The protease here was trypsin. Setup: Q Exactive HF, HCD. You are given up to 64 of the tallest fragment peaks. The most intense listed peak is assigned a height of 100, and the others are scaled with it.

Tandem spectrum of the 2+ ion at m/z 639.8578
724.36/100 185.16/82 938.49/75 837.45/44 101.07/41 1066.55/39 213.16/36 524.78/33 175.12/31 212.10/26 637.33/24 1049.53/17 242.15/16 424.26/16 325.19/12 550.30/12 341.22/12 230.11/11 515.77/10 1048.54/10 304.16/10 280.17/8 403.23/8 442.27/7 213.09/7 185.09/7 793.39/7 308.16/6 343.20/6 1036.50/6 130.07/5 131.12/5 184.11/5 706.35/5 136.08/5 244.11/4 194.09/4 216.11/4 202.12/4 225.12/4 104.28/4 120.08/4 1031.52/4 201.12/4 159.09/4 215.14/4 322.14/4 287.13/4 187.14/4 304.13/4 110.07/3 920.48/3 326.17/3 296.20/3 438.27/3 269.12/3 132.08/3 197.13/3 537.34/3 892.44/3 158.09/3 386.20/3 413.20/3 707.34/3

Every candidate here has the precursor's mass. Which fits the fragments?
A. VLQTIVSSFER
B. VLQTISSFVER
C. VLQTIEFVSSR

Candidate B, VLQTISSFVER. b and y ions matched in the spectrum: 9 for A, 12 for B and 8 for C.

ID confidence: firm
Labelled peaks:
Imm-Q: 101.07
Imm-F: 120.08
y1-NH3: 158.09
y1: 175.12
a2: 185.16
internal TI-CO: 187.14
internal TI-H2O: 197.13
internal IS: 201.12
internal QT-CO: 202.12
internal QT-H2O: 212.10
b2: 213.16
internal TI: 215.14
internal QT: 230.11
internal LQ: 242.15
y2-NH3: 287.13
internal SSF-H2O: 304.13
y2: 304.16
internal SSF: 322.14
internal LQT-H2O: 325.19
b3: 341.22
internal LQT: 343.20
y3-NH3: 386.20
y3: 403.23
b4-H2O: 424.26
b4: 442.27
y9-H2O 2+: 524.78
b5-H2O: 537.34
y4: 550.30
y5: 637.33
y6-H2O: 706.35
y6-NH3: 707.34
y6: 724.36
y7: 837.45
y8-H2O: 920.48
y8: 938.49
y9-H2O: 1048.54
y9-NH3: 1049.53
y9: 1066.55